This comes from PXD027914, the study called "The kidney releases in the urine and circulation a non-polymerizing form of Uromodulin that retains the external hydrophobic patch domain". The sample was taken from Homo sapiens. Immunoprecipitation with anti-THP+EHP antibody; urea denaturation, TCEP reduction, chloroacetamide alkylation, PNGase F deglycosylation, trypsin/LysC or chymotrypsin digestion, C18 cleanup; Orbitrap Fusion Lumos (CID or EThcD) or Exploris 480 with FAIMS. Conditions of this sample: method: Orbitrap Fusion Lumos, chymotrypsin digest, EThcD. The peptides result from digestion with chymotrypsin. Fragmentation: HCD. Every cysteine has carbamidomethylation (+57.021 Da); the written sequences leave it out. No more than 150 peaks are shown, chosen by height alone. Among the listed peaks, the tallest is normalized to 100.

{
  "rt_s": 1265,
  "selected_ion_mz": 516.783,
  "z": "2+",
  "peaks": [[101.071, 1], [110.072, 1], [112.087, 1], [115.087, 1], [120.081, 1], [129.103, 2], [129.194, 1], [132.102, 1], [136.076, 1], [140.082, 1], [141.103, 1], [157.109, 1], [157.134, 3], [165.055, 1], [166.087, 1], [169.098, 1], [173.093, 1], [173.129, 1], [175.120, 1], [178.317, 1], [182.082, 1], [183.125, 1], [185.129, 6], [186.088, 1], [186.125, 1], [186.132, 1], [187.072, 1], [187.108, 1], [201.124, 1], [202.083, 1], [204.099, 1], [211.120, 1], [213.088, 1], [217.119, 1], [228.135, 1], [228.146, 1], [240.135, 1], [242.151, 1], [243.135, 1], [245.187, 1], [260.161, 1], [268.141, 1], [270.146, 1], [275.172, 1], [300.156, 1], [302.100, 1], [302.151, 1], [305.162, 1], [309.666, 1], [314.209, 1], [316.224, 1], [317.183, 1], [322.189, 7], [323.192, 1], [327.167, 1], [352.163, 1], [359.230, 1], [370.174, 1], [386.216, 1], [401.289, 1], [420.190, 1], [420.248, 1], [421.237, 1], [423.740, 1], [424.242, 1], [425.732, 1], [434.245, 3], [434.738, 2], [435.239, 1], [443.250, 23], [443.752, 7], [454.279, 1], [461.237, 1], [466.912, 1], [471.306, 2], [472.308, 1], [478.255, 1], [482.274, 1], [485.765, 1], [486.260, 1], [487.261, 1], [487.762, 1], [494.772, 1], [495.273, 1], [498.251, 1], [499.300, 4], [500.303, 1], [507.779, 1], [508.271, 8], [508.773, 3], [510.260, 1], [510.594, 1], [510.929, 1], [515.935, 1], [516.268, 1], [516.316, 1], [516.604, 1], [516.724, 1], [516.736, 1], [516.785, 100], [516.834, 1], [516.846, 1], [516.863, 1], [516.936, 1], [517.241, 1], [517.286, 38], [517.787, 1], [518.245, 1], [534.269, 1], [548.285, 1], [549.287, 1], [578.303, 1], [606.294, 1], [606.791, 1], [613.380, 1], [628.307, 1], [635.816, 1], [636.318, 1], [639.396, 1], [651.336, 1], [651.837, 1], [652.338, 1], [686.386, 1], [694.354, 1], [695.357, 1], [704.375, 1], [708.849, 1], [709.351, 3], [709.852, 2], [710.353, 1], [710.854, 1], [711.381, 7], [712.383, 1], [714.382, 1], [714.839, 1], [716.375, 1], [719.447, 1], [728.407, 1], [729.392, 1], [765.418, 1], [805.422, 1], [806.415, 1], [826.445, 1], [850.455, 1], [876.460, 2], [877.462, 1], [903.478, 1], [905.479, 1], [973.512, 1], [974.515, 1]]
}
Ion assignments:
y1 +F	166.087
y2 +R	322.189
y4 +PD	534.269
y6 +GI	704.375
y7 +T	805.422
y8 +A	876.460
b2 +RA	228.146
b4 +TG	386.216
b5 +I	499.300
b7 +PD	711.381
b8++ +R	434.245
y2-NH3	305.162
y3-NH3	420.190
b2-NH3	211.120
b5-NH3	482.274
b7-NH3	694.354
b8-NH3	850.455
b8-NH3++	425.732
a5	471.306
p-H2O++	507.779
p-NH3++	508.271
p++	516.785
Imm-R-NH3	112.087
Imm-F	120.081
y2 isotope	323.192
a5 isotope	472.308
b5 isotope	500.303
p-NH3++ isotope	508.773
b7-NH3 isotope	695.357
b7 isotope	712.383
y8 isotope	877.462
Top hit: RATGIPDRF
Estimated confidence: 99%
Modified residues: none
Explained intensity: 52%
Precursor neutral mass: 1031.551 Da
Cleavage: one end was not made by the enzyme
Order taken from the database: P6-D7